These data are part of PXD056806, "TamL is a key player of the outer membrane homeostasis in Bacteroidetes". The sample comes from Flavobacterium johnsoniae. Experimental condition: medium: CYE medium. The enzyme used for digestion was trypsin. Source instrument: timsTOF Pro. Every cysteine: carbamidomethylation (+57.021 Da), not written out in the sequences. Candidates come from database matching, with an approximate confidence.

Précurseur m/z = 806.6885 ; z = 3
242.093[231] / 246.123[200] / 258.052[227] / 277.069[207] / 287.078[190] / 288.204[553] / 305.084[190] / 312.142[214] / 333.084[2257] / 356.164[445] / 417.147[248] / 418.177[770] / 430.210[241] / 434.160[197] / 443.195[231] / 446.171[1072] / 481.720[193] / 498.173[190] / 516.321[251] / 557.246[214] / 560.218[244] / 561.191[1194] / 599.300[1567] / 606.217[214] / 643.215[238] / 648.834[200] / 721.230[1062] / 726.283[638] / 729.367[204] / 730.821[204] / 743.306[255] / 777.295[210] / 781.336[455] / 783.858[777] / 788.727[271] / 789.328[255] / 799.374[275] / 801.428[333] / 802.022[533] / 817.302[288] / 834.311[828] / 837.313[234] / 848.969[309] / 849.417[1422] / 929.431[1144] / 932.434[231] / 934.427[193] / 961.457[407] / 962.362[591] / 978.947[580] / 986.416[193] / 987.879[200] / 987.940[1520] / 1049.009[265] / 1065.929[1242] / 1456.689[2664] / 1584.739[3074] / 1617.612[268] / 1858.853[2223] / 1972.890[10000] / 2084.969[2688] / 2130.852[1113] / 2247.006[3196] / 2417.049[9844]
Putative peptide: GDCIDCLQCVHVCPMGIDIR - very high
Modifications: only the fixed ones
Chemical formula: C97H160N30O32S5
Monoisotopic mass: 2417.0418 Da
Precursor error: +0.8 ppm
Matched intensity: 53%
Cleavages seen: 12 of 19
Precursor neutral mass: 2417.044 Da
Peaks accounted for: 288.204 is y2 | 333.084 is b3 | 418.177 is a4 | 446.171 is b4 | 516.321 is y4 | 561.191 is b5 | 599.300 is y10^2 | 648.834 is y11^2 | 721.230 is b6 | 783.858 is y13-H2O^2 | 801.428 is y7 | 834.311 is b7 | 849.417 is y14^2 | 929.431 is y15^2 | 961.457 is y8 | 962.362 is b8 | 1065.929 is b18^2 | 1456.689 is y12 | 1584.739 is y13 | 1617.612 is b13 | 1972.890 is y16 | 2130.852 is b18